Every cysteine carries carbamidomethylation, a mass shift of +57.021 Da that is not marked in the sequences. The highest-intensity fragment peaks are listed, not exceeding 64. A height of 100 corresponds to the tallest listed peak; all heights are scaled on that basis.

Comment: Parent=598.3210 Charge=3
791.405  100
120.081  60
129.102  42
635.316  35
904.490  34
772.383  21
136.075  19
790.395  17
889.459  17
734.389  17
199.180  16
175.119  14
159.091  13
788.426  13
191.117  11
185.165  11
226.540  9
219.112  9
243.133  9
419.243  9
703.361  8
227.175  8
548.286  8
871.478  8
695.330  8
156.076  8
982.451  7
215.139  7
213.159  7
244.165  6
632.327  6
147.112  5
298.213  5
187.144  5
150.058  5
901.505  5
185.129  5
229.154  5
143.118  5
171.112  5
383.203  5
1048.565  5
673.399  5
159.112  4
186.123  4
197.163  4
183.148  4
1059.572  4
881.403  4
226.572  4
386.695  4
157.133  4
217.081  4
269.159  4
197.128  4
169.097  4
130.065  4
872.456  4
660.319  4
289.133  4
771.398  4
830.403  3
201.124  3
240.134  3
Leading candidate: TKDSSLASVIGVSELMR, probability 98%
Chemical formula: C75H133N21O27S; Mass error: +0.6 ppm; Explained intensity: 51%; Source protein: Amino acid ABC transporter membrane protein, PAAT family (Ferpe_1207, H9UCQ2); Termini: one end was not made by the enzyme
Peak labels:
143.118: internal IG-CO
157.133: internal LA-CO
171.112: internal IG
175.119: y(1)
185.129: internal LA
185.165: internal VI-CO
201.124: internal SL
213.159: internal VI
215.139: internal EL-CO
217.081: internal SE
243.133: internal EL
289.133: y(2)-NH3
386.695: b(8)-H2O++
419.243: y(3)
548.286: y(4)
632.327: b(6)
635.316: y(5)
703.361: b(7)
734.389: y(6)
772.383: b(8)-H2O
790.395: b(8)
791.405: y(7)
889.459: b(9)
904.490: y(8)
1059.572: b(11)

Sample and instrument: Biological source: Fervidobacterium pennivorans DSM 9078. The sample: strain: DSM 9078; genome: CP003260. Digestion enzyme: trypsin. Note that the instrument was Orbitrap Exploris 480.